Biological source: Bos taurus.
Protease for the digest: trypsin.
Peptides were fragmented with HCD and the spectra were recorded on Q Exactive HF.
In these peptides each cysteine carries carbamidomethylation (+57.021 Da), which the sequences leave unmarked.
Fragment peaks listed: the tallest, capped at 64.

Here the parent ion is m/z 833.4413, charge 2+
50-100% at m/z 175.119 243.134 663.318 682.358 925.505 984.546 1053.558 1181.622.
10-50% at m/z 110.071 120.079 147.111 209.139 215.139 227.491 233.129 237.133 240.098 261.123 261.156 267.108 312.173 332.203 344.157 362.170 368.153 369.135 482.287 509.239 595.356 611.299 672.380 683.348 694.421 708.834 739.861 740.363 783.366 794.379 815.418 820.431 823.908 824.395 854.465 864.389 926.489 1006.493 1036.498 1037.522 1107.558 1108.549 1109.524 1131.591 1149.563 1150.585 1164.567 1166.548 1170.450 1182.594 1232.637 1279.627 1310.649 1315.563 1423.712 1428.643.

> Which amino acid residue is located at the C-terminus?
Arginine [R].

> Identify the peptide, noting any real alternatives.
ELLEQQACVLGLHR, confident, 99%

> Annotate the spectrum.
110.071 is imm H, 175.119 is y1, 215.139 is a2, 243.134 is b2, 312.173 is y2, 482.287 is y4, 595.356 is y5, 854.465 is y7, 925.505 is y8, 1053.558 is y9, 1181.622 is y10, 1310.649 is y11

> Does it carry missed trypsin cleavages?
Zero missed sites.

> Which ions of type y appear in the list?
y1, y2, y4, y5, y7, y8, y9, y10 and y11.